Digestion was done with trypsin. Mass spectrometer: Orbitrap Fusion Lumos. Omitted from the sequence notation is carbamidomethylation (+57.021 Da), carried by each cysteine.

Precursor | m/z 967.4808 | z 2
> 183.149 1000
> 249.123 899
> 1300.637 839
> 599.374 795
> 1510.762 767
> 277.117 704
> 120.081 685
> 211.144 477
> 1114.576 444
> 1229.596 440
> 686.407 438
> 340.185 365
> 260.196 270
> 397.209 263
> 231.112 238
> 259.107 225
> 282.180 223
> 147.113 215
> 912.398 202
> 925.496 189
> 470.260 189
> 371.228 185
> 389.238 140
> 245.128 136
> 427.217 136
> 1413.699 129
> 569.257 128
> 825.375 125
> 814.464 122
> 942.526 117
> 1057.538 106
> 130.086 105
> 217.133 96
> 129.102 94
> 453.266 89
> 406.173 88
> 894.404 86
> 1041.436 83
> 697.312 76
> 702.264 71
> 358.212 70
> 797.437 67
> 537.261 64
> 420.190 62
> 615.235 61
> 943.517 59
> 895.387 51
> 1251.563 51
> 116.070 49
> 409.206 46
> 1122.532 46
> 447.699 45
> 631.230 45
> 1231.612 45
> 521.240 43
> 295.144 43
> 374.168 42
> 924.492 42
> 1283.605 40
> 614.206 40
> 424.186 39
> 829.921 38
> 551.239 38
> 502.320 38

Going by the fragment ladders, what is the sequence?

With m/z 967.4808 and charge 2+, the precursor has a neutral mass of 1932.947 Da.

Beginning at water plus a proton (19.018), read the y ions from the C-terminus:
y1 147.113: +128.095 = K
y2 260.196: +113.083 = L/I
y3 389.238: +129.042 = E
y4 502.320: +113.082 = L/I
y5 599.374: +97.054 = P
y6 686.407: +87.033 = S
y7 814.464: +128.057 = Q
y8 942.526: +128.062 = Q
y9 1057.538: +115.012 = D
y10 1114.576: +57.038 = G
y11 1229.596: +115.020 = D
y12 1300.637: +71.041 = A
y14 1510.762: +210.125 = perhaps L/I + P (order unknown)
From the final y ion to the whole peptide (MH+): 423.19 = residues not identified by this step

b ions in order from the N-terminus, measured from a proton (1.007):
b2 277.117: +276.110 = perhaps E + F (order unknown)
b3 424.186: +147.069 = F
b4 521.240: +97.054 = P

Between the cleavages of b 521.240 and y 1300.637, by the precursor mass: 113.08 = L/I

These singly charged ions give only part of the sequence: [276.110 Da]FPLADGDQQSPLELK. L is written for L/I.

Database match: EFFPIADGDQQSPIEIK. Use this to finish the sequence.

276.110: EF, 276.111 by calculation
Total: 1932.947 Da calculated, 1932.947 Da from the precursor.

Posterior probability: 99%
Peaks accounted for: 147.11 = y1; 260.20 = y2; 389.24 = y3; 502.32 = y4; 599.37 = y5; 686.41 = y6; 814.46 = y7; 942.53 = y8; 1057.54 = y9; 1114.58 = y10; 1229.60 = y11; 1300.64 = y12; 1413.70 = y13; 1510.76 = y14; 277.12 = b2; 424.19 = b3; 521.24 = b4; 129.10 = y1-H2O; 130.09 = y1-NH3; 371.23 = y3-H2O; 797.44 = y7-NH3; 925.50 = y8-NH3; 1283.61 = y12-NH3; 259.11 = b2-H2O; 406.17 = b3-H2O; 249.12 = a2; 183.15 = internal PI-CO; 211.14 = internal PI; 217.13 = internal FP-CO; 245.13 = internal FP; 282.18 = internal PIA; 295.14 = internal FF; 340.19 = internal PIE; 358.21 = internal FPI; 397.21 = internal PIAD; 427.22 = internal SPIE; 453.27 = internal PIEI; 569.26 = internal PIADGD; 120.08 = imm. F